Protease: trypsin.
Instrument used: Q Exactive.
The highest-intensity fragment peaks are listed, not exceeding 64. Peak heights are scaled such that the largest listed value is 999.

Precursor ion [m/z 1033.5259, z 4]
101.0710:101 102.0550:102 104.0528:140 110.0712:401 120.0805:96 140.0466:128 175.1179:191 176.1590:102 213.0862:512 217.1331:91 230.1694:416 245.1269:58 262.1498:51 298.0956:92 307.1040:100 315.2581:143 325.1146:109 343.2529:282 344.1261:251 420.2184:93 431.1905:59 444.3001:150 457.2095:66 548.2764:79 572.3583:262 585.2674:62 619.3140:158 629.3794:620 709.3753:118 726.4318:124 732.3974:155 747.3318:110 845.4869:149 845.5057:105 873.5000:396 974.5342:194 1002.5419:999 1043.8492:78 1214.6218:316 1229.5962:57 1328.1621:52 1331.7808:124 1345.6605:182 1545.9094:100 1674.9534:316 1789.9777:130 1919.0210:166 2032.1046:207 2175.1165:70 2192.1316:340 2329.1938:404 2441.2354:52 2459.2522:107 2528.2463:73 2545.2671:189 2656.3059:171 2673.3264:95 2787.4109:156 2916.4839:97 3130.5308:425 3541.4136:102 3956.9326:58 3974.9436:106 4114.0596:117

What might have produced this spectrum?
(+229.16)-ITQGPFEPDMIQSEHC(+57.02)IEDETIK(+229.16)EILAQSASR
How sure: secure, 99%

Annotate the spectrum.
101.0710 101 Imm-Q
102.0550 102 Imm-E
104.0528 140 Imm-M
110.0712 401 Imm-H
120.0805 96 Imm-F
140.0466 128 unknown
175.1179 191 y1
176.1590 102 unknown
213.0862 512 int(PD)
217.1331 91 unknown
230.1694 416 whole tag
245.1269 58 y2-17
262.1498 51 y2
298.0956 92 int(HC(+57.02))
307.1040 100 unknown
315.2581 143 a1
325.1146 109 unknown
343.2529 282 b1
344.1261 251 int(PDM)
420.2184 93 y4
431.1905 59 int(GPFE)
444.3001 150 b2
457.2095 66 int(PDMI)
548.2764 79 y5
572.3583 262 b3
585.2674 62 int(PDMIQ)
619.3140 158 y6
629.3794 620 b4
709.3753 118 unknown
726.4318 124 b5
732.3974 155 y7
747.3318 110 unknown
845.4869 149 y8
845.5057 105 a6
873.5000 396 b6
974.5342 194 unknown
1002.5419 999 b7
1043.8492 78 y25(3+)
1214.6218 316 b9
1229.5962 57 unknown
1328.1621 52 y21-18(2+)
1331.7808 124 y10
1345.6605 182 b10
1545.9094 100 y12
1674.9534 316 y13
1789.9777 130 y14
1919.0210 166 y15
2032.1046 207 y16
2175.1165 70 y17-17
2192.1316 340 y17
2329.1938 404 y18
2441.2354 52 unknown
2459.2522 107 unknown
2528.2463 73 y20-17
2545.2671 189 y20
2656.3059 171 y21-17
2673.3264 95 y21
2787.4109 156 unknown
2916.4839 97 unknown
3130.5308 425 unknown
3541.4136 102 unknown
3956.9326 58 b31
3974.9436 106 unknown
4114.0596 117 unknown

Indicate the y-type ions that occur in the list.
y1, y2, y4, y5, y6, y7, y8, y10, y12, y13, y14, y15, y16, y17, y18, y20, y21 and y25.

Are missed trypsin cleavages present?
1, C-terminal to K23.